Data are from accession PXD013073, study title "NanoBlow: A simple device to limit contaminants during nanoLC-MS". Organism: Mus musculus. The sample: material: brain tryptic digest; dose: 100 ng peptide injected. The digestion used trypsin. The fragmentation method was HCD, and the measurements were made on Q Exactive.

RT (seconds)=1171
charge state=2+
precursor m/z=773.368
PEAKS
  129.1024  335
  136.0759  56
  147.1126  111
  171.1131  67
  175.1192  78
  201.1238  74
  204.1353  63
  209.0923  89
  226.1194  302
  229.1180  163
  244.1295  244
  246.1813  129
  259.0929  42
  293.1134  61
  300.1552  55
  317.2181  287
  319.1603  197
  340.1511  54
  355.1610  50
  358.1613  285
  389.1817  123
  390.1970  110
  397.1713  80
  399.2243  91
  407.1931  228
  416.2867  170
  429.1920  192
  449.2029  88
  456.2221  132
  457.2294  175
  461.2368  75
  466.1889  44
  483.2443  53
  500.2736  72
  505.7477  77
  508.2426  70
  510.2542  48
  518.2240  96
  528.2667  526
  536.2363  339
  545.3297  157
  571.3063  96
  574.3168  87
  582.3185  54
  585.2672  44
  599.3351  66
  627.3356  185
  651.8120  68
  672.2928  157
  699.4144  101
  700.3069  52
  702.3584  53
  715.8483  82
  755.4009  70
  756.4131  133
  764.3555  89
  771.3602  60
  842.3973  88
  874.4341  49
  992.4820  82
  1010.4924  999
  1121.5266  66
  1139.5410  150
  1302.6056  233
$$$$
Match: DKYEPAAVSEHGDK (confidence 0.99)
PTMs: none | Molecular formula: C66H100N18O25 | Monoisotopic mass: 1544.7107 Da | Bond coverage: 12 of 13 | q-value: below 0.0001 | Neutral mass: 1544.721 Da | Residues the ladder does not order: G12-D13
Marked peaks: 1010.4924 = y10; 536.2363 = b4; 129.1024 = y1-H2O; 226.1194 = b2-H2O; 244.1295 = b2; 1302.6056 = y12; 407.1931 = b3; 319.1603 = y3; 457.2294 = y9++; 672.2928 = y6; 1139.5410 = y11; 456.2221 = y4; 389.1817 = b3-H2O; 147.1126 = y1; 518.2240 = b4-H2O; 764.3555 = parent-H2O++; 842.3973 = y8; 715.8483 = y13++; 992.4820 = y10-H2O; 505.7477 = y10++; 508.2426 = a4; 651.8120 = y12++; 171.1131 = int AV; 1121.5266 = y11-H2O; 293.1134 = int YE; 771.3602 = y7; 136.0759 = Y immonium; 700.3069 = b13++; 874.4341 = b8; 585.2672 = y5